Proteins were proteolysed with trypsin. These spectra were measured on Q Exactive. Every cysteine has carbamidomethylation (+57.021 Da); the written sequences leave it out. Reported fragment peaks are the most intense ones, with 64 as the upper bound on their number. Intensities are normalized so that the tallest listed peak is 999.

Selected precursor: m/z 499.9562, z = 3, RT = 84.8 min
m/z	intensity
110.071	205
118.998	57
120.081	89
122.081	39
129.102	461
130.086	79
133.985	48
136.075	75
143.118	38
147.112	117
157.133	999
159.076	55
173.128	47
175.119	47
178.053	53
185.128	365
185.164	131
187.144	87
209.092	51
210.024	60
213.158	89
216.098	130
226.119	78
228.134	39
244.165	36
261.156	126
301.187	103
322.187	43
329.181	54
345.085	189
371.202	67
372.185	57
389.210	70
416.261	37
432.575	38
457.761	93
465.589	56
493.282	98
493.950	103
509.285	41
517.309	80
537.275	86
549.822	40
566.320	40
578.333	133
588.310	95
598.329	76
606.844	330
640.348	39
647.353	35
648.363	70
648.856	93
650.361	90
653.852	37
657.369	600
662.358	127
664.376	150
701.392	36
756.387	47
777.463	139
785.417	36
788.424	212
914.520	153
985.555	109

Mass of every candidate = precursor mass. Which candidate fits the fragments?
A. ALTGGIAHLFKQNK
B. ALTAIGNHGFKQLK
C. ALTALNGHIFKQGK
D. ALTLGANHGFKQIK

Option A. Tally of matched b and y ions: 15 for A, 4 for B, 6 for C and 4 for D.

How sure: very high, 99%
Peak annotations: 147.112: y1 | 261.156: y2 | 389.210: y3 | 517.309: y4 | 664.376: y5 | 777.463: y6 | 914.520: y7 | 457.761: y7++ | 985.555: y8 | 493.282: y8++ | 549.822: y9++ | 578.333: y10++ | 606.844: y11++ | 657.369: y12++ | 185.128: b2 | 129.102: y1-H2O | 130.086: y1-NH3 | 371.202: y3-H2O | 372.185: y3-NH3 | 647.353: y5-NH3 | 598.329: y11-NH3++ | 648.363: y12-H2O++ | 648.856: y12-NH3++ | 157.133: a2 | 493.950: precursor-H2O+++ | 159.076: internal TG | 216.098: internal TGG | 228.134: internal GGI | 322.187: internal IAH | 329.181: internal LTGG | 110.071: Imm-H | 120.081: Imm-F
Likely co-fragmented peptide: VLSIGDGIAR (2+, m/z 500.79): 175.119: y1 | 213.158: b2 | 416.261: y4 | 588.310: y6 | 701.392: y7 | 788.424: y8